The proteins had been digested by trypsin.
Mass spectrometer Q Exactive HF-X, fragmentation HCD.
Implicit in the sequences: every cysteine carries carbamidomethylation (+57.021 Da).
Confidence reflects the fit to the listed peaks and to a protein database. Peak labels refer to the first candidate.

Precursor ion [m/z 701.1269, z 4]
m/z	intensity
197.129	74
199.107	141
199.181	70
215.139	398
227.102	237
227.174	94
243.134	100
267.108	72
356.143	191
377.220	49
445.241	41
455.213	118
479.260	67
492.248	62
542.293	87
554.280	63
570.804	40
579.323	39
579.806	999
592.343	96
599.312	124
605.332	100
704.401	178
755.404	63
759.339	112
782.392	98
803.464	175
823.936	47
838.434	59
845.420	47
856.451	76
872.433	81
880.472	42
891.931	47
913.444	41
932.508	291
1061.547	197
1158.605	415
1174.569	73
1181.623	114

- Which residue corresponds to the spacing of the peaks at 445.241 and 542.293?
  The gap is 97.052, which matches proline (P), residue mass 97.053.

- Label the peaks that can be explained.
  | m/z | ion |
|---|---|
| 445.241 | y5 |
| 542.293 | y6 |
| 599.312 | y7 |
| 759.339 | y8 |
| 872.433 | y9 |
| 1181.623 | y12 |
| 823.936 | y16(2+) |
| 880.472 | y17(2+) |
| 267.108 | b2 |
| 479.260 | b4 |
| 592.343 | b5 |
| 755.404 | b6 |
| 856.451 | b7 |
| 838.434 | b7-18 |

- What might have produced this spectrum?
  HEVLLYTWLAEHKPLVLCGPPGSGK
Estimated probability: 99%
Apparently also in the isolation window: EIPEEVVLDMVK (2+), giving b2 243.134, y3 377.220, y4 492.248, y5 605.332, y6 704.401, y7 803.464, y8 932.508, y9 1061.547, y10 1158.605